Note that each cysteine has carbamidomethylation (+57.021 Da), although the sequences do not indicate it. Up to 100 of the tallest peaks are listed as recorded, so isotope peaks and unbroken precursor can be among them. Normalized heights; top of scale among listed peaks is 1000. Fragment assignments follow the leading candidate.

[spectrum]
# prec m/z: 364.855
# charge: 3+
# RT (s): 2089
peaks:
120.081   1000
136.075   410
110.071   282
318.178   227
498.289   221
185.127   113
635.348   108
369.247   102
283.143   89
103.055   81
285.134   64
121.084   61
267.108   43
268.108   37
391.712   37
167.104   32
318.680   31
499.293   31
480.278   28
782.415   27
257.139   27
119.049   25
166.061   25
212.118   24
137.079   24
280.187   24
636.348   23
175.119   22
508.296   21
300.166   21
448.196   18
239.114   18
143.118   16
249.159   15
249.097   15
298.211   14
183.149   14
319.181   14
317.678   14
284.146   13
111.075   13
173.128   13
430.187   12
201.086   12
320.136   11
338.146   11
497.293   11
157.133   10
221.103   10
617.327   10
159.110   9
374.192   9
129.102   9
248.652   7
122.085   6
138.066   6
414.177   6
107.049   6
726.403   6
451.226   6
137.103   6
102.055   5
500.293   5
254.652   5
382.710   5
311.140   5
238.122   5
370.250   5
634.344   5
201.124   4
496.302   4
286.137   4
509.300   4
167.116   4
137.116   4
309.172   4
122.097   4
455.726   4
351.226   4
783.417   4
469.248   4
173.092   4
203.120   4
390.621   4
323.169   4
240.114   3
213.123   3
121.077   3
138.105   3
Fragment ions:
- y1, 185.127
- y2, 298.211
- y3, 369.247
- y4, 498.289
- y5, 635.348
- y5^2+, 318.178
- y6, 782.415
- y6^2+, 391.712
- b2, 311.140
- y1-H2O, 167.116
- y4-H2O, 480.278
- y5-H2O^2+, 309.172
- y6-H2O^2+, 382.710
- a2, 283.143
- int EA-CO, 173.092
- int EA, 201.086
- int HE-CO, 239.114
- int HE-H2O, 249.097
- int FH-CO, 257.139
- int HE, 267.108
- int FH, 285.134
- int HEA-H2O, 320.136
- int HEA, 338.146
- int FHE, 414.177
- int YFH, 448.196
- int HEAL, 451.226
- immonium E, 102.055
- immonium H, 110.071
- immonium F, 120.081
- immonium Y, 136.075
- immonium H isotope, 111.075
- immonium F isotope, 121.084
- immonium Y isotope, 137.079
- int HE-CO isotope, 240.114
- a2 isotope, 284.146
- int FH isotope, 286.137
- y5^2+ isotope, 318.680
- y5^2+ 2nd isotope, 319.181
- y3 isotope, 370.250
- y4 isotope, 499.293
- y4 2nd isotope, 500.293
- y5 isotope, 636.348
- y6 isotope, 783.417
Assignment: FYFHEALR[Label:13C(6)15N(4)]
Est. probability: 99%
Runners-up: none found
Molecular formula: C47[13C]6H71N9[15N]4O12
Matched intensity: 85%
From protein: Telomeric repeat-binding factor 2 (TERF2, Q15554)
Residues: 101-108
Organism: Homo sapiens
Neutral mass: 1091.543 Da
Residues whose order the peaks leave open: F1-Y2

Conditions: The sample analysed here came from Homo sapiens. Sample conditions: strain: HEK293T; material: nuclear extract pull-down; extract: mononucleosome pull-down, in-gel digest; bait: H2AK119ub1 mononucleosome and unmodified H2A mononucleosome mixed. Digestion enzyme: trypsin. How were the spectra acquired? On Q Exactive, using HCD.